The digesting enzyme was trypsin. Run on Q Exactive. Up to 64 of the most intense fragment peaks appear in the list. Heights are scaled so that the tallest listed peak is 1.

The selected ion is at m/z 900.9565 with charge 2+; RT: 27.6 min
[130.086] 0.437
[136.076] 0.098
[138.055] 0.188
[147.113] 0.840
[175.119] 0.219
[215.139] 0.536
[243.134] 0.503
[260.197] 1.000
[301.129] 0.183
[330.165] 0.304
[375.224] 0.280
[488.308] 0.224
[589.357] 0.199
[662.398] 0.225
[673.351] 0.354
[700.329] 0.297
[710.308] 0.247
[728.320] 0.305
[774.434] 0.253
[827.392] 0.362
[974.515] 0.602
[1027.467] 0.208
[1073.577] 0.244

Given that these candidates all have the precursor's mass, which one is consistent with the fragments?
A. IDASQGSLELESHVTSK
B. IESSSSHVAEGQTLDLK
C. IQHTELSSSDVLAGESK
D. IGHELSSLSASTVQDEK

Result: B, IESSSSHVAEGQTLDLK.

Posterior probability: 99%
Assignments: 130.086 (y1-NH3), 147.113 (y1), 215.139 (a2), 243.134 (b2), 260.197 (y2), 330.165 (b3), 375.224 (y3), 488.308 (y4), 589.357 (y5), 700.329 (a7), 710.308 (b7-H2O), 728.320 (b7), 774.434 (y7), 827.392 (b8), 974.515 (y9), 1027.467 (b10), 1073.577 (y10)